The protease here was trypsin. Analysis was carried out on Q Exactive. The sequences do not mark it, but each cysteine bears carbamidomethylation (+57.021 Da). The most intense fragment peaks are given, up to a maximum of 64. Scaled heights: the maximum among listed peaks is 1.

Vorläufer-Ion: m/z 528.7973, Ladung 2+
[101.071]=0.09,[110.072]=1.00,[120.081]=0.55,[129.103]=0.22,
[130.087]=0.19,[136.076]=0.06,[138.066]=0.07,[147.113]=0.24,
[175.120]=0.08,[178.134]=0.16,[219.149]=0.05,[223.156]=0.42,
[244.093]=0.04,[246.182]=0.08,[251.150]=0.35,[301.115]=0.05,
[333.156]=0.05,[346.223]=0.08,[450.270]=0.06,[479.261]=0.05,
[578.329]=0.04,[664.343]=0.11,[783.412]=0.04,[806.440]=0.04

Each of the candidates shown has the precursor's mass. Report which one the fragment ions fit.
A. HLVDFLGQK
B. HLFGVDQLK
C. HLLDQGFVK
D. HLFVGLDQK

Select C (HLLDQGFVK). Matching b and y ions: 3 for A, 3 for B, 8 for C and 3 for D.

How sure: 99%
Peaks accounted for:
101.071: Imm-Q
110.072: Imm-H
120.081: Imm-F
129.103: y1-H2O
130.087: y1-NH3
147.113: y1
223.156: a2
244.093: int DQ
246.182: y2
251.150: b2
301.115: int DQG
333.156: int QGF
346.223: b3-H2O
450.270: y4
479.261: b4
578.329: y5
664.343: b6
806.440: y7